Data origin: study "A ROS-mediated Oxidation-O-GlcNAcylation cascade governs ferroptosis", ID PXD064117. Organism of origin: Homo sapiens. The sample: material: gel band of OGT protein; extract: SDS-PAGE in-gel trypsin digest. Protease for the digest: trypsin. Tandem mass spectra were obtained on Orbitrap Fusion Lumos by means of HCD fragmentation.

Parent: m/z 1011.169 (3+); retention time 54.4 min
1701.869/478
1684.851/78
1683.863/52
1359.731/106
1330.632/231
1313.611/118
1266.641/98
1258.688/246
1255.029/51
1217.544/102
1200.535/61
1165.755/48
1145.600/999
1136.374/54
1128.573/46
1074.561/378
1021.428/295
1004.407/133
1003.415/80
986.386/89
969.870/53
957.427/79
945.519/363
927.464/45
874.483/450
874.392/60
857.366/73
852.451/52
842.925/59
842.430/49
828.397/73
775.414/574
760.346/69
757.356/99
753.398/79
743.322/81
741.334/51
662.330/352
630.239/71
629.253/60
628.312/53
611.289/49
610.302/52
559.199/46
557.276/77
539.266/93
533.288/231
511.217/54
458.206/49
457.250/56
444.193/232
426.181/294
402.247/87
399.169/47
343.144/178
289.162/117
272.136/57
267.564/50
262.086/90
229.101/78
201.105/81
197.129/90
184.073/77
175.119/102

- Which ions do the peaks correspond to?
  175.119 [y1 +R] | 289.162 [y2 +N] | 402.247 [y3 +I] | 533.288 [y4 +M] | 662.330 [y5 +E] | 775.414 [y6 +I] | 874.483 [y7 +V] | 945.519 [y8 +A] | 1074.561 [y9 +E] | 1145.600 [y10 +A] | 1258.688 [y11 +I] | 1359.731 [y12 +T] | 1701.869 [y15 +PMN] | 760.346 [b8] | 874.392 [b9 +N] | 1021.428 [b10 +M(ox)] | 1217.544 [b12 +PV] | 1330.632 [b13 +I] | 272.136 [y2-NH3] | 1128.573 [y10-NH3] | 1683.863 [y15-H2O] | 1684.851 [y15-NH3] | 842.430 [y15-H2O^2+] | 842.925 [y15-NH3^2+] | 559.199 [b6-NH3] | 629.253 [b7-H2O] | 630.239 [b7-NH3] | 743.322 [b8-NH3] | 857.366 [b9-NH3] | 957.427 [b10-CH4SO] | 1003.415 [b10-H2O] | 1004.407 [b10-NH3] | 1266.641 [b13-CH4SO] | 1313.611 [b13-NH3] | 197.129 [int. PV] | 201.105 [int. PM-CO] | 229.101 [int. PM] | 262.086 [int. NM(ox)] | 343.144 [int. PMN] | 444.193 [int. PMNT] | 457.250 [int. M(ox)PVI] | 458.206 [int. NM(ox)PV] | 557.276 [int. PMNTI] | 628.312 [int. PMNTIA]

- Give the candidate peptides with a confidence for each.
  1. ADSSNTALNM(ox)PVIPMNTIAEAVIEMINR | 99%

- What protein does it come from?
  UDP-N-acetylglucosamine--peptide N-acetylglucosaminyltransferase 110 kDa subunit (OGT, O15294), residues 765 to 792.

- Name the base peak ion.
  The annotation at m/z 1145.600 is y10, which stands for the last 10 residues (AEAVIEMINR), charge 1+.

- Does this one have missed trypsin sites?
  No.